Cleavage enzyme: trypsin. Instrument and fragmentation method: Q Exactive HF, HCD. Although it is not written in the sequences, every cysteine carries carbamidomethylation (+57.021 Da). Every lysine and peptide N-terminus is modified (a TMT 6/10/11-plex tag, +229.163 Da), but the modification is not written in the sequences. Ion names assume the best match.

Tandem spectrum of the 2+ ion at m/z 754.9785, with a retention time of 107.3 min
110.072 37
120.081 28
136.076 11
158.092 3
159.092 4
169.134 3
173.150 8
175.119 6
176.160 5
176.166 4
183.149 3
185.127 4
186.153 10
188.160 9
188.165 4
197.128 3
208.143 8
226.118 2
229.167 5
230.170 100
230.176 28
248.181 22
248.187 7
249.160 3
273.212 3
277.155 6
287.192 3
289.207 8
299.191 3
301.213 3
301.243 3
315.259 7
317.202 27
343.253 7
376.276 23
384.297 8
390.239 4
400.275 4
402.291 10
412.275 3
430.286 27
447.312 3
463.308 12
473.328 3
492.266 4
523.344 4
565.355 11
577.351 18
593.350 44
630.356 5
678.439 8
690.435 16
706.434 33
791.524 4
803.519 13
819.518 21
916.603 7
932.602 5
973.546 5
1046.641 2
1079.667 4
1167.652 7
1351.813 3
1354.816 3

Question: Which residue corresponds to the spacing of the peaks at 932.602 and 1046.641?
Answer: The step is 114.039; asparagine (N) has residue mass 114.043 and matches it.

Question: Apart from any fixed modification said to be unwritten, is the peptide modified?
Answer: No modification to report.

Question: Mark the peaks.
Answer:
mz,ion
376.28,y1
463.31,y2
577.35,y3
690.44,y4
803.52,y5
916.60,y6
1079.67,y7
317.20,b1
430.29,b2
593.35,b3
706.43,b4
819.52,b5
932.60,b6
1046.64,b7
412.28,b2-H2O
289.21,a1
402.29,a2
565.36,a3
678.44,a4
791.52,a5
249.16,internal-LY-CO
277.16,internal-LY
390.24,internal-LYL
136.08,Imm-Y
230.17,cleaved tag

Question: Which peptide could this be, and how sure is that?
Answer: {"SLYLLINSK": "99%"}